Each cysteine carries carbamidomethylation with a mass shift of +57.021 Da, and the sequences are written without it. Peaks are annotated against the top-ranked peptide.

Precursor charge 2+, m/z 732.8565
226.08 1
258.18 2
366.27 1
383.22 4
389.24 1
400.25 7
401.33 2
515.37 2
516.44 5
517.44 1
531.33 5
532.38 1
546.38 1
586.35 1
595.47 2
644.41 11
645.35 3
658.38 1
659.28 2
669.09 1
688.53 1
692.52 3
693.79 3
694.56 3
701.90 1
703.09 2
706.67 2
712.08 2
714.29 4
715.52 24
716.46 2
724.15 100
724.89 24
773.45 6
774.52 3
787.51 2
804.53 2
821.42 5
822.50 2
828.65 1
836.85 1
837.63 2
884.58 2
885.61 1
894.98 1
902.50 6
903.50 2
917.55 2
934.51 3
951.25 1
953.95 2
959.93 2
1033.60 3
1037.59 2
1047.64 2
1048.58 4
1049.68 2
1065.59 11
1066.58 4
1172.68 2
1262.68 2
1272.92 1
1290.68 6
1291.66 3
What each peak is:
400.25 → y3
531.33 → y4
644.41 → y5
773.45 → y6
902.50 → y7
595.47 → y9 2+
692.52 → b5
821.42 → b6
934.51 → b7
1065.59 → b8
1290.68 → b10
383.22 → y3-NH3
884.58 → y7-H2O
804.53 → b6-NH3
1047.64 → b8-H2O
1048.58 → b8-NH3
724.15 → precursor-H2O 2+
401.33 → y3 13C
532.38 → y4 13C
645.35 → y5 13C
774.52 → y6 13C
822.50 → b6 13C
885.61 → y7-H2O 13C
903.50 → y7 13C
1049.68 → b8-NH3 13C
1066.58 → b8 13C
1291.66 → b10 13C
Candidate sequences:
1. QFMREELMPQR, 0.99
Monoisotopic mass: 1463.7013 Da
Precursor mass error: -2.0 ppm
Backbone bonds with an ion: 7 of 10
Protein match: Ribosomal protein L9 domain-containing protein (Tb05.6E7.50, Q57UC5)
Position in protein: 142-152
Organism: Trypanosoma brucei
Measured neutral mass: 1463.698 Da
Residues whose order the peaks leave open: Q1-F2, M3-R4, P9-Q10

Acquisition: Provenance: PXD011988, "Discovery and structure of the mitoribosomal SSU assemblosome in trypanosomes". Sampled organism(s): Trypanosoma brucei brucei TREU927. enzyme=trypsin. Instrument used: LTQ Orbitrap Elite. Fragment tolerance: 0.5 m/z.